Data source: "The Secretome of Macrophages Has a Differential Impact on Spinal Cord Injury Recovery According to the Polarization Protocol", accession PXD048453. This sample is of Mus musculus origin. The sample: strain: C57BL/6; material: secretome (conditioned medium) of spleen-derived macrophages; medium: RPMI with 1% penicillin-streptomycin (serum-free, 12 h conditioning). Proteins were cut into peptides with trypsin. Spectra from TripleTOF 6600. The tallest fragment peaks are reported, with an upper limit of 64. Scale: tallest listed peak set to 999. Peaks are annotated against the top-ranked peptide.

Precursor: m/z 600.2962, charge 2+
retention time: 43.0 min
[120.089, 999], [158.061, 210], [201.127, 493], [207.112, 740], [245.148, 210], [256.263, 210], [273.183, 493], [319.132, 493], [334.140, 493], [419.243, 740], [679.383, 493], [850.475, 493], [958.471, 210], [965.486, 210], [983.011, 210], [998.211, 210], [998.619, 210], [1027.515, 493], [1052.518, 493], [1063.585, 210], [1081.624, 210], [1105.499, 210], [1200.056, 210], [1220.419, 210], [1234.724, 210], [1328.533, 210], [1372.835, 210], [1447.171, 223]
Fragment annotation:
419.243 y3
965.486 y8
1052.518 y9
207.112 a2
Peptide: FSDNGFLMIR
P(correct): 0.99
Also possible: none
Chemical formula: C54H82N14O15S
Monoisotopic mass: 1198.5805 Da
Precursor mass error: -2.2 ppm
Share of listed intensity explained: 22%
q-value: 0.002
From protein: Beta-mannosidase (Manba, Q8K2I4)
Residues: 839-848
Species: Mus musculus
Order taken from the database: D3-L7, M8-R10